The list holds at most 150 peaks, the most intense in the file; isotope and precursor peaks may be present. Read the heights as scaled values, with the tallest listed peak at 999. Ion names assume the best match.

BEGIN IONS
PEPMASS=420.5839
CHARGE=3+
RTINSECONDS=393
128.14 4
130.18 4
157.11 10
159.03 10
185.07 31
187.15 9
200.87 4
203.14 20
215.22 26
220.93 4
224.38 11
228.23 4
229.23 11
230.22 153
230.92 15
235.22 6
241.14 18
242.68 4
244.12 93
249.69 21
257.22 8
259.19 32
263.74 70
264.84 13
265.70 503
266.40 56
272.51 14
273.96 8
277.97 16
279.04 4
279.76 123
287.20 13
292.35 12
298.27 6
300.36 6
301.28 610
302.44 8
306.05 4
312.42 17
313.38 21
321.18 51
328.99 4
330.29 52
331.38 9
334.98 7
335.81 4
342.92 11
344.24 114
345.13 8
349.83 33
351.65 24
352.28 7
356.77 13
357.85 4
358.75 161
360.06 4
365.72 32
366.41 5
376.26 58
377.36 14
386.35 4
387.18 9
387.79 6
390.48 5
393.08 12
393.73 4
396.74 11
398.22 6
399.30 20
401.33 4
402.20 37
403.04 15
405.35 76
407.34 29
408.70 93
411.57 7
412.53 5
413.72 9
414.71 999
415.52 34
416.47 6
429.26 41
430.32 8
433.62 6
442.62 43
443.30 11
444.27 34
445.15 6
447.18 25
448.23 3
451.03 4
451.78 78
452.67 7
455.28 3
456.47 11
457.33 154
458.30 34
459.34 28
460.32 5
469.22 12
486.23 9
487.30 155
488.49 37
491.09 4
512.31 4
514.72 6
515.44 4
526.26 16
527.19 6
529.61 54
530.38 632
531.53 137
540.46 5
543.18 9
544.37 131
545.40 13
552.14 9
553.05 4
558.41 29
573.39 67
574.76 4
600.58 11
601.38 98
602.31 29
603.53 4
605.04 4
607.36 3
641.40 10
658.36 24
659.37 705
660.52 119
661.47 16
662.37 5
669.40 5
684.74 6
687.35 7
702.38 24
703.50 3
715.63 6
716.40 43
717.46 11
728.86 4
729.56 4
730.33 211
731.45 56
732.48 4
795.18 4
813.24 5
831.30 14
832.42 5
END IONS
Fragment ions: 376.26 y1 +K[+229.1629], 230.22 y2^2+ +T[-18.0106], 530.38 y3 +A, 265.70 y3^2+, 601.38 y4 +A, 301.28 y4^2+, 716.40 y5 +D, 358.75 y5^2+, 402.20 y6^2+ +S, 344.24 b1 +[+229.1629]-N, 457.33 b2 +L, 544.37 b3 +S, 659.37 b4 +D, 330.29 b4^2+, 730.33 b5 +A, 365.72 b5^2+, 429.26 a2, 414.71 parent-H2O^3+, 377.36 y1 isotope, 458.30 b2 isotope, 531.53 y3 isotope, 545.40 b3 isotope, 602.31 y4 isotope, 660.52 b4 isotope, 717.46 y5 isotope, 731.45 b5 isotope
Top candidate: [+229.1629]-NLSDAAT[-18.0106]K[+229.1629]
Certainty: 0.90
Lower-ranked matches: -
Formula: C49[13C]8H96N12[15N]2O17
Calculated monoisotopic mass: 1258.7287 Da
Explained intensity: 71%
Cleavages seen: 7 of 7
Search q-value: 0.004
Precursor neutral mass: 1258.730 Da

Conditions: The sample material stems from Homo sapiens. Lysates reduced (TCEP), alkylated (iodoacetamide), SP3 on-bead Lys-C/trypsin digestion, TMT labelling, pooling, high-pH reversed-phase fractionation into 24 fractions; LC-MS/MS with FAIMS on Orbitrap Fusion. Sample details: material: cell line lysate. The proteins underwent trypsin digestion. MS instrument: Orbitrap Fusion | fragmentation: CID. Fragment tolerance: 0.5 m/z.